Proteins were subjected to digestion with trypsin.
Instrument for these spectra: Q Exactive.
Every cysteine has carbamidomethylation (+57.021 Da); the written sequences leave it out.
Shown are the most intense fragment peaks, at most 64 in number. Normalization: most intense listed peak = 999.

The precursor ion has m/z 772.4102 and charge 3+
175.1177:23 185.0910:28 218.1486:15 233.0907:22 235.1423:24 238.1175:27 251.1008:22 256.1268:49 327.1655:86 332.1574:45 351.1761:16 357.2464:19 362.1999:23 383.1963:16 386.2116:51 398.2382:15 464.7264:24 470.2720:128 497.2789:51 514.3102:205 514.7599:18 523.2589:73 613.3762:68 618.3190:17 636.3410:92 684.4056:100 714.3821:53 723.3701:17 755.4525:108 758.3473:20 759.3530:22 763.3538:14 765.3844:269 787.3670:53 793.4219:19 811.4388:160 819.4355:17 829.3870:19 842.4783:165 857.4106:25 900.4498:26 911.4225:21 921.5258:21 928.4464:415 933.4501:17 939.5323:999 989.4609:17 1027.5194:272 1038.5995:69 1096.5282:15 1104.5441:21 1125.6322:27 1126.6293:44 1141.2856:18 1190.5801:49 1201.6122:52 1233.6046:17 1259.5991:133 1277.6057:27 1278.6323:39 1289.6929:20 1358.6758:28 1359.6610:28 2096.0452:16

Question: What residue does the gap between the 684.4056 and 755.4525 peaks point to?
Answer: The step is 71.0469; alanine (A) has residue mass 71.0371 and matches it.

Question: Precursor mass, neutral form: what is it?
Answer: The m/z less the proton mass (1.00728), all multiplied by 3, is 2314.209 Da.

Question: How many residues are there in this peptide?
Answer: Residues: 21.

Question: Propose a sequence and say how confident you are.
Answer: AVSHQLEYVYSVPSAAVPNRK
Confidence in the match: very strong, 99%

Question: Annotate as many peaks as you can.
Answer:
185.0910	internal PS
233.0907	internal YS-H2O
238.1175	internal PSA-H2O
251.1008	internal YS
256.1268	internal PSA
327.1655	internal PSAA
383.1963	b7 2+
464.7264	b8 2+
470.2720	y9 2+
497.2789	y4-NH3
514.3102	y4
523.2589	b5
613.3762	y5
636.3410	b6
684.4056	y6
755.4525	y7
765.3844	b7
842.4783	y8
900.4498	a8
911.4225	b8-NH3
921.5258	y9-H2O
928.4464	b8
939.5323	y9
1027.5194	b9
1038.5995	y10
1125.6322	y11
1190.5801	b10
1259.5991	b11-H2O
1277.6057	b11
1358.6758	b12-H2O
1359.6610	b12-NH3